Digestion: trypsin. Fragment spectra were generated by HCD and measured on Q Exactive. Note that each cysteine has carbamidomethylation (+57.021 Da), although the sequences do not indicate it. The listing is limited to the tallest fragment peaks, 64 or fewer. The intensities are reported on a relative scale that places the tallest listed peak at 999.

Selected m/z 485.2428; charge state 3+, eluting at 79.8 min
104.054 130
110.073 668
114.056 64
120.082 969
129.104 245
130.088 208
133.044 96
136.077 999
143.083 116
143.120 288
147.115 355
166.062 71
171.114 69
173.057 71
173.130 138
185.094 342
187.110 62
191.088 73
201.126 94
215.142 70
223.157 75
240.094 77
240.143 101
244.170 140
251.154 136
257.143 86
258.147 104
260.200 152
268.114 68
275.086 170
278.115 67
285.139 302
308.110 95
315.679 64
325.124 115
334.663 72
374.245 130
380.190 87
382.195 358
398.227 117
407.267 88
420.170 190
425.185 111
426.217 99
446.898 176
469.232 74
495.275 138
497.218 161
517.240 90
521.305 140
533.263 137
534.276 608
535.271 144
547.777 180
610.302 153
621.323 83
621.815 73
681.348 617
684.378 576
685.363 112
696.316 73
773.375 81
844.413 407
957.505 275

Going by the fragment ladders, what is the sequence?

The precursor appears at m/z 485.2428 with charge 3+; its neutral mass is 1452.707 Da.

y series read C-terminus first; origin at water plus a proton (19.018):
y1 147.115: +128.097 = K
y2 260.200: +113.085 = L/I
y3 374.245: +114.045 = N
y4 534.276: +160.031 = C(+57.02)
y5 681.348: +147.072 = F
y6 844.413: +163.065 = Y
y7 957.505: +113.092 = L/I
Between the last y ion and the whole peptide (MH+): 496.21 = an unassigned stretch

From a start of one proton (1.007), the b ions read from the N-terminal end:
b 497.218: +496.211 = an unassigned stretch
b 610.302: +113.084 = L/I
b 773.375: +163.073 = Y

Reading, N- to C-terminus: [496.211]LYFCNLK (unresolved stretches are given as masses). I and L are not distinguished.

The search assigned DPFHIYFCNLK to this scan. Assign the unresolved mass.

496.211 = DPFH (calculated 496.207)
The whole peptide comes to 1452.686 Da, against 1452.707 measured.

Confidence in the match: very strong
Peak annotations: 110.07 [imm. H], 120.08 [imm. F], 129.10 [y(1)-H2O], 130.09 [y(1)-NH3], 133.04 [imm. C(cam)], 136.08 [imm. Y], 147.12 [y(1)], 185.09 [a(2)], 223.16 [HI-CO internal], 251.15 [HI internal], 257.14 [FH-CO internal], 260.20 [y(2)], 275.09 [CN internal], 285.14 [FH internal], 308.11 [FC internal], 374.25 [y(3)], 382.20 [PFH internal], 398.23 [FHI internal], 446.90 [y(10)+++], 495.28 [PFHI internal], 497.22 [b(4)], 534.28 [y(4)], 547.78 [y(8)++], 610.30 [b(5)], 621.32 [y(9)++], 681.35 [y(5)], 773.38 [b(6)], 844.41 [y(6)], 957.51 [y(7)]